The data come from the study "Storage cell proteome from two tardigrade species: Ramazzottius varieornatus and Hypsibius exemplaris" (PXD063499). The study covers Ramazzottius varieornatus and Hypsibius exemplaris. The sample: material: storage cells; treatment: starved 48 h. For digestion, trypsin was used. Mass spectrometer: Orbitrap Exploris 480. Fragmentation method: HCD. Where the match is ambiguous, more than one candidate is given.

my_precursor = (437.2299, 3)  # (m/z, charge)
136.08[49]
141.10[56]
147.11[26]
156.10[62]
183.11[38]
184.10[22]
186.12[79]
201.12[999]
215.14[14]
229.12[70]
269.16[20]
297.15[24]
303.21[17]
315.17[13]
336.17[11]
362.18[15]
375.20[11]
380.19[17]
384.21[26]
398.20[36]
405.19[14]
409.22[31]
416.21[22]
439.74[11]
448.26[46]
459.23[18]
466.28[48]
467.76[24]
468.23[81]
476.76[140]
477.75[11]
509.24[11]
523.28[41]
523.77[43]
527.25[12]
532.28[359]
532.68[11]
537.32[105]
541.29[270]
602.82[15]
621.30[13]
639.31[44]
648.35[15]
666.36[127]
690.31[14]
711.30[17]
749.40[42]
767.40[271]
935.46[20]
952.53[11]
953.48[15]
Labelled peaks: y1 +K (147.11) | y2 +R (303.21) | y3 +Y (466.28) | y4 +A (537.32) | y4^2+ (269.16) | y5 +E (666.36) | y6 +T (767.40) | y6^2+ (384.21) | y7^2+ +K (448.26) | y8 +G (952.53) | y8^2+ (476.76) | y9^2+ +E (541.29) | b2 +DI (229.12) | y5-18 (648.35) | y6-18 (749.40) | y6-18^2+ (375.20) | y7-17^2+ (439.74) | y8-18^2+ (467.76) | y9-18^2+ (532.28) | a2 (201.12) | internal GK (186.12) | internal EGK-18 (297.15) | internal EGK (315.17) | internal EGKT (416.21) | immonium Y (136.08)
Peptide candidates:
1) DIEGKTEAYRK, 0.99
PTMs: none
Mass error: +0.4 ppm
Bond coverage: 9 of 10
Measured neutral mass: 1308.668 Da